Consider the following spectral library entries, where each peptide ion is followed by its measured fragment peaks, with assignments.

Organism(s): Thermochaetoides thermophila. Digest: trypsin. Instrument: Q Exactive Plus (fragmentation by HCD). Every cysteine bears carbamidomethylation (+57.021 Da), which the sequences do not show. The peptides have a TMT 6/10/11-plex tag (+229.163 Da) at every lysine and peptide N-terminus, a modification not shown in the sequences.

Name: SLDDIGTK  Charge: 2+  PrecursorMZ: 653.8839
110.071 <95>
173.150 <74>
173.462 <106>
173.472 <108>
175.119 <75>
197.128 <200>
230.170 <774> = whole tag
248.180 <191>
289.206 <56> = a1
294.181 <63>
317.202 <194> = b1
361.711 <49>
370.715 <82>
376.275 <329> = y1
379.269 <71>
402.290 <90> = a2
407.265 <48>
430.284 <113> = b2
462.777 <84>
464.286 <105>
473.327 <48>
477.322 <115> = y2
534.344 <430> = y3
536.317 <60>
543.296 <49>
545.313 <513> = b3
555.875 <323>
597.394 <342>
621.368 <71>
631.871 <131>
643.467 <68>
644.880 <358> = p-H2O 2+
646.425 <53>
647.429 <773> = y4
660.339 <999> = b4
730.502 <145>
735.880 <59>
745.429 <49> = y5-NH3
762.456 <482> = y5
773.426 <254> = b5
830.444 <110> = b6
843.584 <83>
866.433 <122>
877.483 <196> = y6
900.607 <285>
931.497 <102> = b7
949.500 <128>
949.607 <93>
965.498 <52>
990.569 <185> = y7
1013.695 <79>
1036.543 <60>
1077.598 <237>
1107.580 <92>
1110.743 <116>
1131.616 <87>
1134.624 <150>
1148.629 <268>
1149.627 <739>
1149.742 <99>
1151.637 <586>
1151.752 <84>
1152.637 <827>
1152.751 <189>
Match probability: 99%

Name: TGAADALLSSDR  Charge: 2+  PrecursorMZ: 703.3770
110.071 <250>
112.086 <62> = immonium R-NH3
120.080 <82>
136.075 <135>
158.092 <84> = y1-NH3
159.091 <86>
169.097 <54>
173.149 <123>
173.464 <389>
173.473 <147>
175.118 <925> = y1
175.156 <54>
176.159 <54>
178.053 <534>
180.048 <80>
230.169 <999> = whole tag
248.180 <857>
262.055 <56>
273.118 <139> = y2-NH3
287.191 <52>
303.222 <88> = a1
329.237 <59>
331.217 <200> = b1
358.691 <91>
359.204 <64>
360.151 <73> = y3-NH3
365.237 <105>
376.275 <274>
377.178 <55> = y3
431.280 <78> = a3
447.182 <119> = y4-NH3
459.275 <168> = b3
477.322 <63>
530.311 <137> = b4
557.347 <76>
645.339 <795> = b5
649.347 <68>
650.352 <249>
669.740 <53>
681.361 <208>
688.375 <106>
690.372 <76> = y6
694.369 <325> = p-H2O 2+
716.375 <565> = b6
743.411 <53>
761.413 <903> = y7
792.414 <52>
796.443 <53>
829.461 <622> = b7
848.510 <127>
876.438 <112> = y8
896.964 <64>
942.543 <275> = b8
947.478 <130> = y9
1018.515 <108> = y10
1029.577 <114> = b9
1075.534 <352> = y11
1176.580 <302>
1231.631 <452> = b11
1233.615 <136>
1247.610 <160>
1248.616 <591>
1250.627 <874>
1251.629 <915>
Match probability: 99%

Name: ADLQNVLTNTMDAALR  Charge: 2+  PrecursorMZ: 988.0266
109.780 <155>
109.785 <76>
109.836 <158>
109.840 <75>
173.465 <75>
175.118 <363> = y1
230.169 <356> = whole tag
248.180 <60>
271.175 <84> = y2-NH3
273.212 <129> = a1
288.202 <43> = y2
301.206 <203> = b1
342.213 <39> = y3-NH3
344.248 <53>
359.238 <44> = y3
376.274 <76>
415.228 <48>
416.233 <977> = b2
430.276 <999> = y4
435.747 <50>
459.222 <38>
501.323 <80> = a3
529.317 <320> = b3
542.810 <40>
545.302 <69> = y5
546.344 <50>
629.381 <116> = a4
641.351 <38>
650.357 <74>
657.376 <416> = b4
674.400 <37>
676.345 <70> = y6
693.336 <49>
743.424 <89> = a5
764.882 <38>
770.417 <34>
771.418 <571> = b5
777.386 <92> = y7
806.423 <108>
842.492 <146> = a6
870.487 <561> = b6
874.408 <39> = y8-NH3
891.434 <137> = y8
957.512 <48>
966.015 <162>
966.515 <228>
970.508 <46>
979.020 <252> = p-H2O 2+
979.516 <791> = p-NH3 2+
983.571 <392> = b7
992.480 <316> = y9
1066.612 <46> = b8-H2O
1084.618 <141> = b8
1105.563 <435> = y10
1198.659 <93> = b9
1204.632 <180> = y11
1299.712 <42> = b10
1301.647 <55> = y12-NH3
1318.676 <305> = y12
1429.708 <53> = y13-NH3
1430.732 <42>
1446.734 <168> = y13
1545.776 <121> = b12
1559.818 <170> = y14
Match probability: 99%